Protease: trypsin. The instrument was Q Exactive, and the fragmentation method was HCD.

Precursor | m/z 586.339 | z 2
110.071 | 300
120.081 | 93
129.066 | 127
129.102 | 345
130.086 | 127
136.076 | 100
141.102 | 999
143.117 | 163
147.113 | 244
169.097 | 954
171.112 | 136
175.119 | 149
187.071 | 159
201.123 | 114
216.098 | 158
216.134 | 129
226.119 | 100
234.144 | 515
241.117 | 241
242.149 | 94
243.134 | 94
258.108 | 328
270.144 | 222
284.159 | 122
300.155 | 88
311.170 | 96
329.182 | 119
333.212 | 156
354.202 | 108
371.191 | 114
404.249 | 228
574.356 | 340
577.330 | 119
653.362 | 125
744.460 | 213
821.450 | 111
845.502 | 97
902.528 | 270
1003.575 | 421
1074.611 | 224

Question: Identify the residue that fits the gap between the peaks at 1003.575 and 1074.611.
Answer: Taking the difference yields 71.036, in agreement with alanine (A), residue mass 71.037.

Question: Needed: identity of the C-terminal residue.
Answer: K, lysine.

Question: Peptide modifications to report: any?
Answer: No modification to report.

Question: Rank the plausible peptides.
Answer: PATGTGIGLAVSK
Posterior probability: 0.99

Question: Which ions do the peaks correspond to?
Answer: y1-H2O at 129.102, y1-NH3 at 130.086, a2 at 141.102, internal-GI-CO at 143.117, y1 at 147.113, b2 at 169.097, internal-GI at 171.112, internal-GTG at 216.098, y2-H2O at 216.134, y2 at 234.144, a3 at 242.149, b3 at 270.144, internal-GTGI at 329.182, y3 at 333.212, y4 at 404.249, y6 at 574.356, prec-H2O^2+ at 577.330, y8 at 744.460, b10-H2O at 821.450, y9 at 845.502, y10 at 902.528, y11 at 1003.575, y12 at 1074.611

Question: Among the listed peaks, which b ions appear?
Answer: b2 and b3.